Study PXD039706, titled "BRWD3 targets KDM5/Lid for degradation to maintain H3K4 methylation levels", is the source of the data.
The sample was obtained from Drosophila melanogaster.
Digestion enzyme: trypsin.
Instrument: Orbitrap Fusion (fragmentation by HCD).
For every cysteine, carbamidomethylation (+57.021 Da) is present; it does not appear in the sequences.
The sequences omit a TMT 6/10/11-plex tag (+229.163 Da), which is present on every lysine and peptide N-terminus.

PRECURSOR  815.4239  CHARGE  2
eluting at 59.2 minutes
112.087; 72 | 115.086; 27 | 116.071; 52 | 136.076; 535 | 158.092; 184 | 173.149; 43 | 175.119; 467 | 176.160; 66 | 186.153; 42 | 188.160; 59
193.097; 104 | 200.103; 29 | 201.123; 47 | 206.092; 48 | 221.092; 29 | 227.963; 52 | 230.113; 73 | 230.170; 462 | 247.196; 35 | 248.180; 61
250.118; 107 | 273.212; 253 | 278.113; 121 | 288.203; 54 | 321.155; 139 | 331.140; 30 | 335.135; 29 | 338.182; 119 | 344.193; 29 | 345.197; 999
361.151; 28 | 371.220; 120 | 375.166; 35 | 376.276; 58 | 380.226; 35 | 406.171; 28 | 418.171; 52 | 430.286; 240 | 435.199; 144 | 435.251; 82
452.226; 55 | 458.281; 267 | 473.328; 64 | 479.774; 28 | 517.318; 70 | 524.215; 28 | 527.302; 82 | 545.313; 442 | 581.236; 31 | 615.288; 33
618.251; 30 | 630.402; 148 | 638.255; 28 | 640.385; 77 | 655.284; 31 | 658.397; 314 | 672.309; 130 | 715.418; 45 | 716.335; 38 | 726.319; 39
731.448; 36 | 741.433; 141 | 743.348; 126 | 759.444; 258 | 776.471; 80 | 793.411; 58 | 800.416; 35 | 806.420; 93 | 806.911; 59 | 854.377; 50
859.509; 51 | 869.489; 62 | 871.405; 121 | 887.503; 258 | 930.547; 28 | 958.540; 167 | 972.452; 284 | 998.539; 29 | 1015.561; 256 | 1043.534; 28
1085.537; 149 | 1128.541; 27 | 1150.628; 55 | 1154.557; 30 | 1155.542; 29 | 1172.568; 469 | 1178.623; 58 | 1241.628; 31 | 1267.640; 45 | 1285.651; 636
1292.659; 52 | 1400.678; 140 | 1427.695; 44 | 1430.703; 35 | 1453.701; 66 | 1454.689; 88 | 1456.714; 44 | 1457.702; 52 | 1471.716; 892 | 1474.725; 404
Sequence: DISLTQAGYNYR (0.99)
Modified residues: only the fixed ones
Chemical formula: C69[13C]4H113N18[15N]O23
Theoretical neutral mass: 1628.8361 Da
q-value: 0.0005
Order not fixed by the main ion series: none
Assignments: 112.09 [Imm-R-NH3], 136.08 [Imm-Y], 158.09 [y1-NH3], 175.12 [y1], 193.10 [int. GY-CO], 200.10 [int. QA], 201.12 [int. IS], 221.09 [int. GY], 230.11 [int. TQ], 230.17 [intact tag], 250.12 [int. YN-CO], 278.11 [int. YN], 321.16 [y2-NH3], 335.14 [int. GYN], 338.18 [y2], 345.20 [b1], 406.17 [int. AGYN], 430.29 [a2], 435.20 [y3-NH3], 452.23 [y3], 458.28 [b2], 517.32 [a3], 527.30 [b3-H2O], 545.31 [b3], 615.29 [y4], 630.40 [a4], 640.39 [b4-H2O], 655.28 [y5-NH3], 658.40 [b4], 672.31 [y5], 726.32 [y6-NH3], 731.45 [a5], 741.43 [b5-H2O], 743.35 [y6], 759.44 [b5], 806.42 [prec-H2O++], 806.91 [prec-NH3++], 854.38 [y7-NH3], 859.51 [a6], 869.49 [b6-H2O], 871.41 [y7], 887.50 [b6], 930.55 [a7], 958.54 [b7], 972.45 [y8], 998.54 [b8-NH3], 1015.56 [b8], 1085.54 [y9], 1150.63 [a9], 1154.56 [y10-H2O], 1155.54 [y10-NH3], 1172.57 [y10], 1178.62 [b9], 1267.64 [y11-H2O], 1285.65 [y11], 1292.66 [b10]